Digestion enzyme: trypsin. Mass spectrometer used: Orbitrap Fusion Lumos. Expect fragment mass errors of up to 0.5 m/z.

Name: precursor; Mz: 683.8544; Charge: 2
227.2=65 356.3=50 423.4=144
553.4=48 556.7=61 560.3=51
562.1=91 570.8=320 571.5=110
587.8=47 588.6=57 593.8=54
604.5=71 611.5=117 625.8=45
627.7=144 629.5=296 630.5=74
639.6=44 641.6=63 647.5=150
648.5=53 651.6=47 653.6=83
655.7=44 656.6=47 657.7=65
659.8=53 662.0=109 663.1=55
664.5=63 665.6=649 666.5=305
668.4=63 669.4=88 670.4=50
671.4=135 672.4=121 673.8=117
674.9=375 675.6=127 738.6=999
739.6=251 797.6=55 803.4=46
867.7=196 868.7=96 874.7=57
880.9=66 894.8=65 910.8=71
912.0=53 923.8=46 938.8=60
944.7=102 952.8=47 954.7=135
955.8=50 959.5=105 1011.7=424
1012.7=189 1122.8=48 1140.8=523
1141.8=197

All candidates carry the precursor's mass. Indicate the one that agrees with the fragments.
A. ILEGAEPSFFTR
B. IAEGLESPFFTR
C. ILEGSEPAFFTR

The answer is C. Per candidate, the matched b and y ions number 11 for A, 4 for B and 14 for C.

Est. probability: 99%
Labelled peaks: b2 = 227.2 | y3 = 423.4 | y4-NH3 = 553.4 | y10-H2O++ = 562.1 | y10++ = 570.8 | b6-H2O = 611.5 | y11++ = 627.7 | b6 = 629.5 | b6 13C = 630.5 | y5 = 641.6 | precursor-H2O++ = 674.9 | y6 = 738.6 | y6 13C = 739.6 | b8 = 797.6 | y7 = 867.7 | y7 13C = 868.7 | b9 = 944.7 | y8 = 954.7 | y8 13C = 955.8 | y9 = 1011.7 | y9 13C = 1012.7 | y10-H2O = 1122.8 | y10 = 1140.8 | y10 13C = 1141.8